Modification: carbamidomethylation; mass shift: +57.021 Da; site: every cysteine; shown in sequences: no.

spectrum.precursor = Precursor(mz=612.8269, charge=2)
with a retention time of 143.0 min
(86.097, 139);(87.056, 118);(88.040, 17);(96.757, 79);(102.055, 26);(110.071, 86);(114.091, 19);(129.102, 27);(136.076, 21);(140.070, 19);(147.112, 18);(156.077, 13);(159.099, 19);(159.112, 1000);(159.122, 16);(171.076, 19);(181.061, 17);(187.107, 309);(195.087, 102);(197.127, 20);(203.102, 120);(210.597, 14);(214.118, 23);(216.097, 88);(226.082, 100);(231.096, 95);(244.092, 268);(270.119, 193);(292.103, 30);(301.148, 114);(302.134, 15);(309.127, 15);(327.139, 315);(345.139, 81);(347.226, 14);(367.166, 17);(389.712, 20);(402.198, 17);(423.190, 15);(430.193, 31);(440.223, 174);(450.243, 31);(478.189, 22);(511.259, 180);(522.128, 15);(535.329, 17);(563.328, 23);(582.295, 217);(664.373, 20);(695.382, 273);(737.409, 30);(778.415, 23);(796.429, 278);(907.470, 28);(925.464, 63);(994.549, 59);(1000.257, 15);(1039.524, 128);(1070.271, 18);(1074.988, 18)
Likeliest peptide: TESGLYQVSLK
Match confidence: 0.90
Modifications: none | Formula: C54H89N13O19 | Matched intensity: 10% | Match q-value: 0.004 | From protein: Peptidase M3A/M3B catalytic domain-containing protein (TRIADDRAFT_22587, B3RQH1) | Position in protein: 195-205 | Residues the ladder does not order: T1-E2, S3-L5, Y6-V8, S9-L10
Matched peaks:
y1 147.112
y3 347.226
y6 737.409
y9 994.549
b2 231.096
y1-H2O 129.102
a2 203.102
imm L/I 86.097
imm E 102.055
imm Y 136.076
Looks chimeric with: SVNETLAALGHN, charge 2, m/z 613.31; its peaks: b2 187.107, y2 270.119, b3 301.148, y3 327.139, b4 430.193, y4 440.223, y5 511.259, y6 582.295, y7 695.382, y8 796.429, y9 925.464

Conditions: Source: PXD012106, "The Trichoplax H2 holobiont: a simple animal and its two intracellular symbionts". The sample was prepared from Trichoplax sp. H2. Conditions of this sample: material: whole animals. Proteolytic enzyme: trypsin. The instrument in this experiment was Q Exactive; ions were fragmented by HCD.